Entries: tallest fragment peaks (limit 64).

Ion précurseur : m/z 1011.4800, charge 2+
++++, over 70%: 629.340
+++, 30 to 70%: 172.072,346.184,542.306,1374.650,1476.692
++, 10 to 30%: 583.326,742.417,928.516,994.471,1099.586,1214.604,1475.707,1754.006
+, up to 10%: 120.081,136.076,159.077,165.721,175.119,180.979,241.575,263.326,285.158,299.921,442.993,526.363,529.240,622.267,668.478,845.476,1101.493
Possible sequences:
1. GNLNFTC(cam)DGNSVISPVGNR as its M+1 isotope, probability 0.85
2. anything else, probability 0.15
Modified residues: carbamidomethylation on C7
Bond coverage: 12 of 18
Protein match: Periodic tryptophan protein 2 homolog (PWP2, Q15269)
Observed mass: 2020.945 Da (M+1 peak)
Ion assignments:
m/z 175.12: y1+
m/z 346.18: y3+
m/z 542.31: y5+
m/z 629.34: y6+
m/z 742.42: y7+
m/z 928.52: y9+
m/z 1099.59: y11+
m/z 1214.60: y12+
m/z 1374.65: y13+
m/z 1475.71: y14+
m/z 172.07: b2+
m/z 285.16: b3+
m/z 529.24: b5-NH3+
m/z 120.08: imm F

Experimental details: The sample material stems from Homo sapiens. The sample: strain: HEK293T; material: cells; method: Q Exactive, data-dependent MS/MS. Digestion was done with trypsin. The fragmentation method was HCD.